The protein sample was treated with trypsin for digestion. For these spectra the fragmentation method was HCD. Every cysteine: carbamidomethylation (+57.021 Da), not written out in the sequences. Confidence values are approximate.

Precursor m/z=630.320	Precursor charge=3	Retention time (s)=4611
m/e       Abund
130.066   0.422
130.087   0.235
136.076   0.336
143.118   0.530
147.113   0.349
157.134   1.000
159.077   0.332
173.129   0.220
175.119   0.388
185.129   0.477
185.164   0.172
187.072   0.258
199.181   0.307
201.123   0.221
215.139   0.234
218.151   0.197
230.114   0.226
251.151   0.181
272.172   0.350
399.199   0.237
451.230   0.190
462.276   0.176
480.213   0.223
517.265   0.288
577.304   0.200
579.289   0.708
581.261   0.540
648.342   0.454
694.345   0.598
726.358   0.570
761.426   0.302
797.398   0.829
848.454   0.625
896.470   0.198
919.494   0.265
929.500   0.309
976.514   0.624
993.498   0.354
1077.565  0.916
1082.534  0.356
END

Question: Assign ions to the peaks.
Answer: y1 = 147.113; y2 = 218.151; y4 = 480.213; y5 = 581.261; y6 = 694.345; y9 = 993.498; b2 = 251.151; b4 = 451.230; b5 = 579.289; b6 = 726.358; b7 = 797.398; b7++ = 399.199; b8 = 896.470; b10 = 1082.534; y1-NH3 = 130.087; y2-NH3 = 201.123; y5-CH4SO = 517.265; y9-CH4SO = 929.500

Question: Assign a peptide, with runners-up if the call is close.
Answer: HLAEQFAVGEIITDM(ox)AK
Confidence: 99%
Runners-up: none in contention

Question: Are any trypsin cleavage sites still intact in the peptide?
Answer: Count: 0.

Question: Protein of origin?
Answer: Serine/threonine-protein kinase VRK1 (VRK1, Q99986), residues 18 to 34.

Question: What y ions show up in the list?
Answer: y1, y2, y4, y5, y6 and y9.

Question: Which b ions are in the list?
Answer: b2, b4, b5, b6, b7, b8 and b10.